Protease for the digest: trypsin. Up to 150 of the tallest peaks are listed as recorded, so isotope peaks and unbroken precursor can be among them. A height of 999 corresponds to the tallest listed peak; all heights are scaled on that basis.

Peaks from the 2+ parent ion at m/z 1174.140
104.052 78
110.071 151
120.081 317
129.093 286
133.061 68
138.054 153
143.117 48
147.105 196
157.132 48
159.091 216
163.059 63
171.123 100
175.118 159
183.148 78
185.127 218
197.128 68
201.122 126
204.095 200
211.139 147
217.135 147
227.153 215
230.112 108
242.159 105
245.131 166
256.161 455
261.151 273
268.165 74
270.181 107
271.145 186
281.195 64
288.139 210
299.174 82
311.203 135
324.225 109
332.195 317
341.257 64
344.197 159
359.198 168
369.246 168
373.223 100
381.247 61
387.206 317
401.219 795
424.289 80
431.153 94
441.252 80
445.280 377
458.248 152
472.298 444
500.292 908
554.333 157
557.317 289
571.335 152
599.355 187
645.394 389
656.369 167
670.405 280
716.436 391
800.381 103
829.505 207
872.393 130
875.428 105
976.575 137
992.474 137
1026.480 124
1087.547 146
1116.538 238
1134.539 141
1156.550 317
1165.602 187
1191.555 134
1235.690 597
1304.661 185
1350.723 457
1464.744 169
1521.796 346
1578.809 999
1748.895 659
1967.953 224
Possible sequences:
1. VGVMLVGLGGNN(+0.98)GTTFLASILANK (prob. 0.98)
Modifications: deamidation on N12 | Calculated mass: 2346.2617 Da | Backbone bonds with an ion: 17 of 23 | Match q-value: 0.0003 | Measured neutral mass: 2346.265 Da | Residues whose order the peaks leave open: V1-V3, G13-T15, S19-I20, N23-K24
Peak labels: 261.151 y2 +NK, 332.195 y3 +A, 445.280 y4 +L, 645.394 y6 +SI, 716.436 y7 +A, 829.505 y8 +L, 976.575 y9 +F, 1235.690 y12 +GTT, 1350.723 y13 +N(+0.98), 1464.744 y14 +N, 1521.796 y15 +G, 1578.809 y16 +G, 1748.895 y18 +GL, 256.161 b3 +VGV, 387.206 b4 +M, 500.292 b5 +L, 599.355 b6 +V, 656.369 b7 +G, 1165.602 precursor-NH3²⁺, 157.132 internal-LA-CO, 185.127 internal-LA, 201.122 internal-SI, 217.135 internal-ML-CO, 245.131 internal-ML, 270.181 internal-LVG, 288.139 internal-GVM, 344.197 internal-VML, 401.219 internal-GVML, 104.052 imm(M), 120.081 imm(F)